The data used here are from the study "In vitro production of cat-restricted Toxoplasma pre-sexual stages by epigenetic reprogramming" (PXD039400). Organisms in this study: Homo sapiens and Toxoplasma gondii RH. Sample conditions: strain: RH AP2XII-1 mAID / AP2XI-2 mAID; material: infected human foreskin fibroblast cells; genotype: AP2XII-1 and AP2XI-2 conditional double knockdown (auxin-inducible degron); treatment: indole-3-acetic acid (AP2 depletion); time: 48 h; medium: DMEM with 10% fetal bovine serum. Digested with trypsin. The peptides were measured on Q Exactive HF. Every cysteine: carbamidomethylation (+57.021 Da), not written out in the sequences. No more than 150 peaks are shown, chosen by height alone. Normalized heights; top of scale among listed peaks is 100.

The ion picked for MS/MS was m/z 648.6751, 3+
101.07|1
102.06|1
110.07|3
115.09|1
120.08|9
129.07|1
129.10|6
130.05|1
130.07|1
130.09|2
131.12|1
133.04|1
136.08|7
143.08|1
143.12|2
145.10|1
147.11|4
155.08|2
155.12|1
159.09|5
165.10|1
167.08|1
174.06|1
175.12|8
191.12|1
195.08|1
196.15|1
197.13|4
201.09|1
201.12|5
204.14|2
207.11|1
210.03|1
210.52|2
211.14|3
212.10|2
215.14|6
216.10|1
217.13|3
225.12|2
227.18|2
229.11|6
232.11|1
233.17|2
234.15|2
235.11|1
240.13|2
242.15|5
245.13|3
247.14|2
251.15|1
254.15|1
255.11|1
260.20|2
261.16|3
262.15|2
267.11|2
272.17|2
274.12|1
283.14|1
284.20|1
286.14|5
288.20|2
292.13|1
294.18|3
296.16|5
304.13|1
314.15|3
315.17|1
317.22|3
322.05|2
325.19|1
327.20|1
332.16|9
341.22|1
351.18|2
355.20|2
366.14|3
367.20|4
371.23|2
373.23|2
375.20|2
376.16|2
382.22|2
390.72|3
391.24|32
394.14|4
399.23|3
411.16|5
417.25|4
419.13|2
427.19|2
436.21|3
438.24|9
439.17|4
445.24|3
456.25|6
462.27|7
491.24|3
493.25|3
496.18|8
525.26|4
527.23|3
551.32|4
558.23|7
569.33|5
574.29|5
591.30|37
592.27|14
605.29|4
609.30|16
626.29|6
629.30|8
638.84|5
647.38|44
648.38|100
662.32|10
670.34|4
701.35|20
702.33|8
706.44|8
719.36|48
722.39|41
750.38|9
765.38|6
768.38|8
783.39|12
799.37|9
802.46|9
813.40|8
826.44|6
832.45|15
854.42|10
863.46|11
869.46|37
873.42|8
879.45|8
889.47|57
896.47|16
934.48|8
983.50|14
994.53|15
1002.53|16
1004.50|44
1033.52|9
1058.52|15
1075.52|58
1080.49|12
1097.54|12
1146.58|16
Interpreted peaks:
y1 +R	175.12
y2 +S	262.15
y4 +TV	462.27
y5 +E	591.30
y5++	296.16
y6 +Q	719.36
y7 +L	832.45
y8 +G	889.47
y8++	445.24
y9 +D	1004.50
y10 +A	1075.52
y11 +A	1146.58
b5	456.25
b6 +L	569.33
b9 +QTA	869.46
y2-NH3	245.13
y5-NH3	574.29
y6-H2O	701.35
y6-H2O++	351.18
y10-NH3	1058.52
b2-H2O	225.12
b4-H2O	367.20
b5-H2O	438.24
b6-H2O	551.32
a1	102.06
a2	215.14
int(AA-CO)	115.09
int(AA)	143.08
int(TV)	201.12
int(LQ)	242.15
int(DGL)	286.14
int(IAAA)	327.20
immonium Q	101.07
Candidate: EIAAALQTAADGLQETVSR
Estimated confidence: firm
Competing matches: none close
Formula: C81H138N24O31 | Calculated mass: 1942.9960 Da | Share of listed intensity explained: 38% | Backbone bonds with an ion: 12 of 18 | Protein's organism: Toxoplasma gondii | Precursor neutral mass: 1943.003 Da